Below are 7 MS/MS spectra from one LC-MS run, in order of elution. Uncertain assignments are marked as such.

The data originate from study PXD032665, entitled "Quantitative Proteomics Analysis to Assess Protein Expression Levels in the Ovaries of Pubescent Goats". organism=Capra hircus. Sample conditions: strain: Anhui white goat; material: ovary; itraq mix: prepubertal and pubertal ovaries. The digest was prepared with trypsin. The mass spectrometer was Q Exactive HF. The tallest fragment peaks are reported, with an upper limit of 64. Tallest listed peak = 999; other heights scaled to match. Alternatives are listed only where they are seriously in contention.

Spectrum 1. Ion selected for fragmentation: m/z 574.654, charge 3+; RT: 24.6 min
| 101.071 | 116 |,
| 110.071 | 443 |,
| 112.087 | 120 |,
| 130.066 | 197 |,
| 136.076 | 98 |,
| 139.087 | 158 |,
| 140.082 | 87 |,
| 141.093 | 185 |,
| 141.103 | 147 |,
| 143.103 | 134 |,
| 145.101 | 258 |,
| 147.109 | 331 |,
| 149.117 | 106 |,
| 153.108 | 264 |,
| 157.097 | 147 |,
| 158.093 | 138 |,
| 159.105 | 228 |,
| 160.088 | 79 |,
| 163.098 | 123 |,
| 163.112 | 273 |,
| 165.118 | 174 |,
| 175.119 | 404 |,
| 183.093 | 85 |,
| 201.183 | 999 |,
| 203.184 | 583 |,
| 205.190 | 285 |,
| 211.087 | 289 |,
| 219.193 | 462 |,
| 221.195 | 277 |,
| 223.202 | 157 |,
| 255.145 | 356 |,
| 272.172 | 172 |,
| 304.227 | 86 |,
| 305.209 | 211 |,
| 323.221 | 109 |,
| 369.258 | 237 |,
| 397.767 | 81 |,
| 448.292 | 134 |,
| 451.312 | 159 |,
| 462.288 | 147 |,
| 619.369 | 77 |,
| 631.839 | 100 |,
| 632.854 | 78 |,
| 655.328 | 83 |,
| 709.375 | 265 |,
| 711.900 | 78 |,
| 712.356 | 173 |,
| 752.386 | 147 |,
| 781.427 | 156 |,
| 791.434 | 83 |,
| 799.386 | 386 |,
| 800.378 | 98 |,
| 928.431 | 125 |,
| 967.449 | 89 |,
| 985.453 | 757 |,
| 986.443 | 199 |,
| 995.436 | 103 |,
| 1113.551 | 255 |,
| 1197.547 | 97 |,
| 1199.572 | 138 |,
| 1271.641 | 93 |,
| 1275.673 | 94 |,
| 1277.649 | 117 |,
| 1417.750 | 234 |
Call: (itraq8)-K(itraq8)GESGQS(-h2o)WPR (prob. 0.85) / another sequence or form (prob. 0.15)
Mods: an iTRAQ 8-plex tag on the N-terminus, an iTRAQ 8-plex tag on K1 and dehydration on S7
What each peak is:
ion	m/z
immonium Q	101.07
immonium R-NH3	112.09
y1-NH3	158.09
y1	175.12
y2-NH3	255.15
y2	272.17
b1 2+	369.26
b2 2+	397.77
b3 2+	462.29
b7 2+	632.85
y5	655.33
y6	712.36
y7	799.39
y8	928.43
y9-H2O	967.45
y9	985.45

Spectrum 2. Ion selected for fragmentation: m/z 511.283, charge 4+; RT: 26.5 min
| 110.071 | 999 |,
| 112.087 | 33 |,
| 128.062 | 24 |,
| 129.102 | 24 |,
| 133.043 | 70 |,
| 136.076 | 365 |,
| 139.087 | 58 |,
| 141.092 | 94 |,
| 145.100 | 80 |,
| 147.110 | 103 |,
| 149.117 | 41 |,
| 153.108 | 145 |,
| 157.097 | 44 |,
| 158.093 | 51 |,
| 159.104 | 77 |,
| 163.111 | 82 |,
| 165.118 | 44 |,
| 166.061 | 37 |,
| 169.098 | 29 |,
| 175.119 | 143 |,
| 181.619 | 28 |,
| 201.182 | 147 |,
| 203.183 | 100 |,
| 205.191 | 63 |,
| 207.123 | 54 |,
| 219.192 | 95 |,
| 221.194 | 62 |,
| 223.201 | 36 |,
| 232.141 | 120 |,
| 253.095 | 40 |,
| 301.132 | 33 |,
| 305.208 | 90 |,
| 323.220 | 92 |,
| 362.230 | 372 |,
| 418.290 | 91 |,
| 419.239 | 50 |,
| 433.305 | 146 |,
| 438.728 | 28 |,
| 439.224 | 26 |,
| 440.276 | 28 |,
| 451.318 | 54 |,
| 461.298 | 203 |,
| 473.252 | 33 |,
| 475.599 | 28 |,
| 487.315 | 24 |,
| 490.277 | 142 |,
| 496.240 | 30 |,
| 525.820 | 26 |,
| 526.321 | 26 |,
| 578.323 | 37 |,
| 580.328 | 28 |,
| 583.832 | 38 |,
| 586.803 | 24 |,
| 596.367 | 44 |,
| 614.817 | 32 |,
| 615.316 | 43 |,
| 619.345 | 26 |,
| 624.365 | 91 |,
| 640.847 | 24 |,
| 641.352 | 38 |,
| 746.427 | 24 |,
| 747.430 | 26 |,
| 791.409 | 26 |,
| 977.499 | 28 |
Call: (itraq8)-GVYHDDK(itraq8)QPAFR via the M+1 peak (prob. 0.99)
Mods: an iTRAQ 8-plex tag on the N-terminus and an iTRAQ 8-plex tag on K7
What each peak is:
ion	m/z
immonium H	110.07
immonium R-NH3	112.09
immonium Y	136.08
y1-NH3	158.09
PA internal	169.10
y1	175.12
HD internal	253.10
b1	362.23
a2	433.31
b5 2+	438.73
b2	461.30
y9 3+	473.25
y4	490.28
b6 2+	496.24
y6 2+	525.82
y6 2+ M+1	526.32
a3	596.37
b3	624.37
y8 2+	640.85
y8 2+ M+1	641.35

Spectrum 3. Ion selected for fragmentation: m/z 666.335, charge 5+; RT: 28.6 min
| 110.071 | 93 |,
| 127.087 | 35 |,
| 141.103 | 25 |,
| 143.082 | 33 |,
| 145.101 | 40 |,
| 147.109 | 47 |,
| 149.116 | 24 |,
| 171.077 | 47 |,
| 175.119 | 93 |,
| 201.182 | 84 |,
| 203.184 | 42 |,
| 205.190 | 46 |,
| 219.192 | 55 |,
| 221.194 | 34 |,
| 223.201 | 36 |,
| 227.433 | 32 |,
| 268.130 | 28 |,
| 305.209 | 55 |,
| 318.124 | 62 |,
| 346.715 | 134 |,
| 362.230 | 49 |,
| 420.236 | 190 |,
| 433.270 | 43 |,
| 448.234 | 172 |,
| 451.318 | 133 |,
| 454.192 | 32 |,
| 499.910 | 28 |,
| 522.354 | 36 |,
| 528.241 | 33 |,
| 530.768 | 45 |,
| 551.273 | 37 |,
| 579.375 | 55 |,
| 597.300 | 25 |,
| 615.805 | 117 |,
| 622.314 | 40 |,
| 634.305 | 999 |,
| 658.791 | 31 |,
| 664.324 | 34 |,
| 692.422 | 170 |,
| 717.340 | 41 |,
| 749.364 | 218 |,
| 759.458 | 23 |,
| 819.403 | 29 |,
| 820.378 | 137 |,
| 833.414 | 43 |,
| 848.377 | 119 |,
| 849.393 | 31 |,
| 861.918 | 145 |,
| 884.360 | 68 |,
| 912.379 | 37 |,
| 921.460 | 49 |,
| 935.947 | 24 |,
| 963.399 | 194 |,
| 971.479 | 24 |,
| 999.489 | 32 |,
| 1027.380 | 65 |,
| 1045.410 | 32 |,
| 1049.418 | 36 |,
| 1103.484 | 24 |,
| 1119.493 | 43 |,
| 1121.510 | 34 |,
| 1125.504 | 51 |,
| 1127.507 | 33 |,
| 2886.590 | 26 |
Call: (itraq8)-GAP(ox)GDRGEP(ox)GPP(ox)GPAGFAGPP(ox)GADGQP(ox)GAK(itraq8) (prob. 0.35) / another sequence or form (prob. 0.65)
What each peak is:
ion	m/z
P(ox)GP internal	268.13
tag ion	305.21
y4 2+	346.72
b1	362.23
b2	433.27
y1	451.32
PP(ox)GAD internal	454.19
y2	522.35
b8 2+	530.77
y3	579.38
b10 2+	615.81
b11 2+	664.32
y4	692.42
b13 2+	749.36
b15 2+	833.41
b16 2+	861.92
b19 2+	999.49

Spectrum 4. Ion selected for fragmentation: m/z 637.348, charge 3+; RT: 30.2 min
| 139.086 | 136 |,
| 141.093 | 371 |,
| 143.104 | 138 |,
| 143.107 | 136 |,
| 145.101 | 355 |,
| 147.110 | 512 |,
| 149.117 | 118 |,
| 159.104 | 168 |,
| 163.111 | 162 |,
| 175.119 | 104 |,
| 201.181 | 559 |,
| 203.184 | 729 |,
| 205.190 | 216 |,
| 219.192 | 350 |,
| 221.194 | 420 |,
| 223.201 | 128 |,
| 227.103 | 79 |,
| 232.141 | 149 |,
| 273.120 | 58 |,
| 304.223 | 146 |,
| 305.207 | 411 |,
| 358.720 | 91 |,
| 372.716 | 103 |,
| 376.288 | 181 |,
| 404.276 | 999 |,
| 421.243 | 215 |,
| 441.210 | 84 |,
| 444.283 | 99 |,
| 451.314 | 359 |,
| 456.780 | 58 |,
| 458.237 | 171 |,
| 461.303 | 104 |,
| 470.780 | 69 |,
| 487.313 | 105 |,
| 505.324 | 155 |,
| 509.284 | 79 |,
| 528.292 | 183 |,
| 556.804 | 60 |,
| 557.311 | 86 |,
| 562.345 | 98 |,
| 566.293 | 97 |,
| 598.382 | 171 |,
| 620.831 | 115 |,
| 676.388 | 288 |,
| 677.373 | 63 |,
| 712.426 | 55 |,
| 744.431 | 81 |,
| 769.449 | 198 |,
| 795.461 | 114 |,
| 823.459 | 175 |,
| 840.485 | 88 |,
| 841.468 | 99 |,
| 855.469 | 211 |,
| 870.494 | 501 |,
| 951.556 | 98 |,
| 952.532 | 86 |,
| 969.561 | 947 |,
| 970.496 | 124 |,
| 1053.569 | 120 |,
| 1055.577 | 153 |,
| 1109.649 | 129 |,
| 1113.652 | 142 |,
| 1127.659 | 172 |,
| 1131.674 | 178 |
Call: (itraq8)-RPGEPVN(deam)GQLVPEGR (prob. 0.99)
Mods: an iTRAQ 8-plex tag on the N-terminus and deamidation on N7
Taxon: Capra hircus
What each peak is:
ion	m/z
y1	175.12
y2	232.14
b4 2+	372.72
b5 2+	421.24
y4-NH3	441.21
y4	458.24
b6 2+	470.78
b7 2+	528.29
b8 2+	556.80
y5	557.31
b9 2+	620.83
b10 2+	677.37
b4	744.43
y8	855.47
y9	970.50
b7	1055.58

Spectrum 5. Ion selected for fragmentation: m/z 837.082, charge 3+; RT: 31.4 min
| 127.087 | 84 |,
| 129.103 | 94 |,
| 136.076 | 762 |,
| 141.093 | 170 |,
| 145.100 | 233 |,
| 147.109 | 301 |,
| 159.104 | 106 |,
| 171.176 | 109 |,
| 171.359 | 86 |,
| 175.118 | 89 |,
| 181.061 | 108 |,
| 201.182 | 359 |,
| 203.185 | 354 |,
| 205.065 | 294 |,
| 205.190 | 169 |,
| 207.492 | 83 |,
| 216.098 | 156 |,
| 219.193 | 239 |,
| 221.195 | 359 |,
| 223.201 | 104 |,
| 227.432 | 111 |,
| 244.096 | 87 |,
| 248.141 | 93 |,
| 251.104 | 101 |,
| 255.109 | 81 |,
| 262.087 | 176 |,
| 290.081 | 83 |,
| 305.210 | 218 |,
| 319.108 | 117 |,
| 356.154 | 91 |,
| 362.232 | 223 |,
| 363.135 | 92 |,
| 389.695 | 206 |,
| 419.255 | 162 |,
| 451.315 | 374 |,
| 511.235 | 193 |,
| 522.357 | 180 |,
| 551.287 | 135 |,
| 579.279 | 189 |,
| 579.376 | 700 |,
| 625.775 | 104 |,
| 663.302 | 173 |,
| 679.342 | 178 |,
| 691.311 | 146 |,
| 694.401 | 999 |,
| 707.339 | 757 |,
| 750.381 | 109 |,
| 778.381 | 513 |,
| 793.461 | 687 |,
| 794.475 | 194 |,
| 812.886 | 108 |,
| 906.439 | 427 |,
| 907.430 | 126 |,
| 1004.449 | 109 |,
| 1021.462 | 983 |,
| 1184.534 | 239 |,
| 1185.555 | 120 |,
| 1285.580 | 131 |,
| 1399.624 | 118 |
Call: (itraq8)-GGC(cam)QAQDYTGGM(ox)GIVN(deam)GAK(itraq8) (prob. 0.90)
Mods: an iTRAQ 8-plex tag on the N-terminus, carbamidomethylation on C3, oxidation on M12, deamidation on N16 and an iTRAQ 8-plex tag on K19
What each peak is:
ion	m/z
immonium Y	136.08
GM(ox) internal	205.07
TGG internal	216.10
GGM(ox) internal	262.09
tag ion	305.21
GGM(ox)G internal	319.11
b1	362.23
TGGM(ox) internal	363.14
b2	419.26
y1	451.32
y2	522.36
a3	551.29
b3	579.28
y3	579.38
y4	694.40
b4	707.34
a5	750.38
b5	778.38
y5	793.46
b6	906.44
b7-NH3	1004.45
b7	1021.46
b8	1184.53
b9	1285.58
b11	1399.62

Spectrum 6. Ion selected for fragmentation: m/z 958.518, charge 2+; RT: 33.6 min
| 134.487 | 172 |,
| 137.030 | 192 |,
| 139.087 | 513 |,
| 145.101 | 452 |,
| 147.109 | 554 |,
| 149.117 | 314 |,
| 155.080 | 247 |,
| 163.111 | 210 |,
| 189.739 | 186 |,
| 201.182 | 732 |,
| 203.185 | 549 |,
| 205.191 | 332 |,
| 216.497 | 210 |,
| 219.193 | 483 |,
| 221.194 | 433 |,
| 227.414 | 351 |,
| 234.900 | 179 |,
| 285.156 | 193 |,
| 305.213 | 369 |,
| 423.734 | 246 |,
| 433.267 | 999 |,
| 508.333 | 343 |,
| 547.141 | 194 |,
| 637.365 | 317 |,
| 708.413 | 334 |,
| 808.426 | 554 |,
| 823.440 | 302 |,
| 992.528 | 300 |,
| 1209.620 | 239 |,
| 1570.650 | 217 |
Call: (itraq8)-QGFGNIATN(deam)AEGK(itraq8) (prob. 0.90)
Mods: an iTRAQ 8-plex tag on the N-terminus, deamidation on N9 and an iTRAQ 8-plex tag on K13
Taxon: Capra hircus
What each peak is:
ion	m/z
b1	433.27
y2	508.33
b3	637.37
y4	708.41
b5	808.43
y5	823.44
b7	992.53

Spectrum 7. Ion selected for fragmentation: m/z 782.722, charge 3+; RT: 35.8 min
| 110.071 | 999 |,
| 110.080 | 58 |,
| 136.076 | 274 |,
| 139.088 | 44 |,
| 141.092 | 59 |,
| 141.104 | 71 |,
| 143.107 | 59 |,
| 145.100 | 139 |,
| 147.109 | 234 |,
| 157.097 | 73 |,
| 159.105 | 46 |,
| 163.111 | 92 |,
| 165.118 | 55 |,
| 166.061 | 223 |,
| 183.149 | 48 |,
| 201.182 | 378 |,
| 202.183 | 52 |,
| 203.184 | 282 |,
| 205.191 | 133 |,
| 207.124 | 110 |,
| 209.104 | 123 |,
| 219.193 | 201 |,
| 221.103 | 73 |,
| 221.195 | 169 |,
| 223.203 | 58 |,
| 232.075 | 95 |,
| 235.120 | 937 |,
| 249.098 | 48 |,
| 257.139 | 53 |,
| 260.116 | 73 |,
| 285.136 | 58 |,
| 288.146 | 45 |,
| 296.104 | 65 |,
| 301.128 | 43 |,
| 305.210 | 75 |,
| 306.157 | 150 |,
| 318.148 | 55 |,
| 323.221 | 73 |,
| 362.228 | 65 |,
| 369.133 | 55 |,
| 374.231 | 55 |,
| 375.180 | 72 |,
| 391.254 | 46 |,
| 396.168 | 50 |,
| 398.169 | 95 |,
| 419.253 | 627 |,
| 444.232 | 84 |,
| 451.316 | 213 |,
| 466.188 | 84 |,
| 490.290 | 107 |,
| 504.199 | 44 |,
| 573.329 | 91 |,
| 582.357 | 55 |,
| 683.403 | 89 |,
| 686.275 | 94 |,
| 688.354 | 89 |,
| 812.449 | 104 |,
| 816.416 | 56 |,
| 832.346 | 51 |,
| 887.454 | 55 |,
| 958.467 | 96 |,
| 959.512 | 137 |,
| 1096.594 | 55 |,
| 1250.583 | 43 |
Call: (itraq8)-NPGN(deam)QAAYEHFETMK(itraq8) (prob. 0.98)
Mods: an iTRAQ 8-plex tag on the N-terminus, deamidation on N4 and an iTRAQ 8-plex tag on K15
What each peak is:
ion	m/z
immonium H	110.07
immonium Y	136.08
tag ion	305.21
a1	391.25
b1	419.25
y1	451.32
b3	573.33
y2	582.36
y3	683.40
b4	688.35
y4	812.45
b5	816.42
b6	887.45
y5	959.51
y6	1096.59
b9	1250.58